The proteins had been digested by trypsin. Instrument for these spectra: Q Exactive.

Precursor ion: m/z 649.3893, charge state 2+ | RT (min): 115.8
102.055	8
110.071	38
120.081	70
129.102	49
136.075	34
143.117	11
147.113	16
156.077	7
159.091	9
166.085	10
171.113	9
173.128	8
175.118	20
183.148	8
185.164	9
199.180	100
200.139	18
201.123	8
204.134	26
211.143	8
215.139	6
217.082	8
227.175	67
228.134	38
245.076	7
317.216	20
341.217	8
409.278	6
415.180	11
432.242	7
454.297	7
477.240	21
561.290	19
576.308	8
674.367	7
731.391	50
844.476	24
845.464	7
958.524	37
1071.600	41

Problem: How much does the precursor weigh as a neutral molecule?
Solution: From (m/z − 1.00728) × 2 we get 1296.764 Da.

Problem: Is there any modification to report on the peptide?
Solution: No, none.

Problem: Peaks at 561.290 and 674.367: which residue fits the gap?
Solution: Peak-to-peak difference 113.077; matches leucine or isoleucine (L/I), residue mass 113.084.

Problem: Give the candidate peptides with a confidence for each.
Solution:
1. IILNLGLEDIGK (prob. 99%)

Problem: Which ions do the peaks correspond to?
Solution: 147.113 y1, 204.134 y2, 317.216 y3, 432.242 y4, 561.290 y5, 674.367 y6, 731.391 y7, 844.476 y8, 958.524 y9, 1071.600 y10, 227.175 b2, 454.297 b4, 129.102 y1-H2O, 199.180 a2, 143.117 int LG-CO, 171.113 int LG, 200.139 int LN-CO, 217.082 int ED-CO, 228.134 int LN, 245.076 int ED, 341.217 int ILN, 415.180 int GLED, 102.055 immonium E